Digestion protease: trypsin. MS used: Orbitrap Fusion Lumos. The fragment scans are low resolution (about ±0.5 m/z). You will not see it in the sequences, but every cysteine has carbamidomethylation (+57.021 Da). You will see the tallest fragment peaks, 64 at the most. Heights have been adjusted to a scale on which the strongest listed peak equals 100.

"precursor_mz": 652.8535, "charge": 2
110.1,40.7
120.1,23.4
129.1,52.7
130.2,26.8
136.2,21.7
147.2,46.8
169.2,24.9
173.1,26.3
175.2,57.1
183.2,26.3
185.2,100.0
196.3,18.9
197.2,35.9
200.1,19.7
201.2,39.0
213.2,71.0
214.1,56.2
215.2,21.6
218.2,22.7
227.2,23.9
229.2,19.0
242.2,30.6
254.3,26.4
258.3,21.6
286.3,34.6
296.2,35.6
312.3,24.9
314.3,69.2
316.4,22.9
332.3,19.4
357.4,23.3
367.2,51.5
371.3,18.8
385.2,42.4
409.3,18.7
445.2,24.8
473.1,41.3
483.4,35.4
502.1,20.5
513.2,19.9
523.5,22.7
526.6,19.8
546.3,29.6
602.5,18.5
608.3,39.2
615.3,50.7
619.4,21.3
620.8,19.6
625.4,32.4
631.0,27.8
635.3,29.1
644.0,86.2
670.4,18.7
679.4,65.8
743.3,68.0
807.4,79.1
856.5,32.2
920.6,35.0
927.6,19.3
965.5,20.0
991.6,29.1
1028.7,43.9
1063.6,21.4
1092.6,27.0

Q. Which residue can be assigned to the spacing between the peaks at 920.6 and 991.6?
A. The step is 71.0; alanine (A) has residue mass 71.0 and matches it.

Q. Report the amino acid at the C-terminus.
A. R = arginine.

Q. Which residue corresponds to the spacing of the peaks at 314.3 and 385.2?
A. The peaks are 70.9 apart, matching alanine (A) with residue mass 71.0.

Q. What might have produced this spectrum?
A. IVTAIQAANM(ox)TR
Confidence: 0.99

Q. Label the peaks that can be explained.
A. 175.2 [y1+] | 608.3 [y5+] | 679.4 [y6+] | 807.4 [y7+] | 920.6 [y8+] | 991.6 [y9+] | 1092.6 [y10+] | 213.2 [b2+] | 314.3 [b3+] | 385.2 [b4+] | 296.2 [b3-H2O+] | 367.2 [b4-H2O+] | 185.2 [a2+] | 286.3 [a3+] | 357.4 [a4+] | 644.0 [precursor-H2O++]

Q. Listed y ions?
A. y1, y5, y6, y7, y8, y9 and y10.

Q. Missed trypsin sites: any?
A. Missed cleavages: none.